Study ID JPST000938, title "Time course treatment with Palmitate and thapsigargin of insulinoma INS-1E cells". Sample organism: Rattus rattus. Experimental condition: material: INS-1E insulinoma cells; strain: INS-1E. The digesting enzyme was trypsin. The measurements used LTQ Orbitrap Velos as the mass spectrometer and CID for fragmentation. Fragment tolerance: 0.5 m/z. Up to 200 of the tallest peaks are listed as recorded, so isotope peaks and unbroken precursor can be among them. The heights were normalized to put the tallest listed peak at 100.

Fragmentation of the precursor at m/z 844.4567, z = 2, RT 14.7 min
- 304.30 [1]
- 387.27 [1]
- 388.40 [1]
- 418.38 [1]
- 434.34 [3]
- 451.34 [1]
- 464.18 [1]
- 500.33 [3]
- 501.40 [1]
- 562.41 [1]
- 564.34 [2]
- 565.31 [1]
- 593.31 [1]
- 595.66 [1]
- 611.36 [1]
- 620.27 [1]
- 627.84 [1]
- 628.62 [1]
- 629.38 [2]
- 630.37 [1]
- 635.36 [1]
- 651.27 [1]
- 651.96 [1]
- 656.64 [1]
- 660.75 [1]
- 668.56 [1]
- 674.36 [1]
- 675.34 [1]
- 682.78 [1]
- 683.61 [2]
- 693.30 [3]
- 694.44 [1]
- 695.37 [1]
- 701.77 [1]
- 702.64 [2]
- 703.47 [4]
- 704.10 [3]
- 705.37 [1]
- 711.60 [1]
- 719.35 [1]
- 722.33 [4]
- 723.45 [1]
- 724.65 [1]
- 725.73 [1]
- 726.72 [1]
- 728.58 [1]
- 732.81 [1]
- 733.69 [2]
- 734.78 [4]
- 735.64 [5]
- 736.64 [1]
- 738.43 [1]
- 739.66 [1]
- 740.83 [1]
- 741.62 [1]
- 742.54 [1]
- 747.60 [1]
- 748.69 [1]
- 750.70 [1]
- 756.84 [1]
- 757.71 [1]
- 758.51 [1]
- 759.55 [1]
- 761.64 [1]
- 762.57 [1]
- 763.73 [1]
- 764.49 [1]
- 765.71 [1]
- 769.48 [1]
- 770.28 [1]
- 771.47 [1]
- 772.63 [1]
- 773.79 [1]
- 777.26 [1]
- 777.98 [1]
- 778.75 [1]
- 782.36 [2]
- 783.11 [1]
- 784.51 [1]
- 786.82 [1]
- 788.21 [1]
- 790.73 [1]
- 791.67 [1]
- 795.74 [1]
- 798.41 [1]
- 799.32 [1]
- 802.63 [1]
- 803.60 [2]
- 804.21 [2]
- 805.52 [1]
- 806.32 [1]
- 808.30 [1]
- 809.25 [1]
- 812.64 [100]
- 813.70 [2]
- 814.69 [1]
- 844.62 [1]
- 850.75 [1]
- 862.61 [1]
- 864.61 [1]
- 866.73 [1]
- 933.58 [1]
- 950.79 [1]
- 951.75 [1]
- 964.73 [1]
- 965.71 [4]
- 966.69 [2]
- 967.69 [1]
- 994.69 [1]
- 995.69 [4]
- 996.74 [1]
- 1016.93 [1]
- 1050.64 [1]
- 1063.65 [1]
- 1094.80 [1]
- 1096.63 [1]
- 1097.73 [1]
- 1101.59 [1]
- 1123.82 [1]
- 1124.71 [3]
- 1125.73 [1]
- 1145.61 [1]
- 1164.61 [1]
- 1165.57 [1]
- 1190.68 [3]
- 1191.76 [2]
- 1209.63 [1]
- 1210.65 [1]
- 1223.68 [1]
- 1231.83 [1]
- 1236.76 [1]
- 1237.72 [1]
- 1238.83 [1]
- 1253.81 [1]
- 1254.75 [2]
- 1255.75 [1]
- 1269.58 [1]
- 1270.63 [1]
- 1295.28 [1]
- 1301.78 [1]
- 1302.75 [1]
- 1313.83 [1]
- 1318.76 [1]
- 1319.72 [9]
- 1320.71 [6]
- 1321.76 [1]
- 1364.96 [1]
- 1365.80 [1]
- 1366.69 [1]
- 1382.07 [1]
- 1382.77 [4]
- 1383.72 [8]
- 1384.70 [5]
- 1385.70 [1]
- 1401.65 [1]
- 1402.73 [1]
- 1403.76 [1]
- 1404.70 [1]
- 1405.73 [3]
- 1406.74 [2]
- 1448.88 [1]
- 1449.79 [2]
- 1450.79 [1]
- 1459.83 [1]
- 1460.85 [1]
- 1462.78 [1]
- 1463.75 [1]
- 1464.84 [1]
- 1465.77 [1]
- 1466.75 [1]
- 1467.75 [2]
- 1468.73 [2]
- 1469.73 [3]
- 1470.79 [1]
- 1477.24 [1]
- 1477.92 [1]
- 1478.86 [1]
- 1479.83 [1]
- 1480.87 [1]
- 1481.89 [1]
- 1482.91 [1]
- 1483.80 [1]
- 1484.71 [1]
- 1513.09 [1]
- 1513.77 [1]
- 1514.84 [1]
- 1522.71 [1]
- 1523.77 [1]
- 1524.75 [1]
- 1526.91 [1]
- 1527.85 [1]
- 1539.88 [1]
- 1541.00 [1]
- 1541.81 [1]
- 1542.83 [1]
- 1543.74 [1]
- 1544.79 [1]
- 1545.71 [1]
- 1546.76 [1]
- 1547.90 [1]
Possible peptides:
1) (itraq8)-EK(itraq8)EELM(ox)ER | fairly confident
Modified residues: an iTRAQ 8-plex tag on the N-terminus, an iTRAQ 8-plex tag on K2 and oxidation on M6
Calculated mass: 1686.9072 Da
Mass error: -4.9 ppm
Bond coverage: 3 of 7
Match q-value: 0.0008
Measured neutral mass: 1686.899 Da
Residues whose order the peaks leave open: K2-E3, L5-R8
Ion assignments: 995.69 = b3, 1124.71 = b4, 693.30 = y5, 434.34 = b1, 1125.73 = b4 13C, 694.44 = y5 13C, 996.74 = b3 13C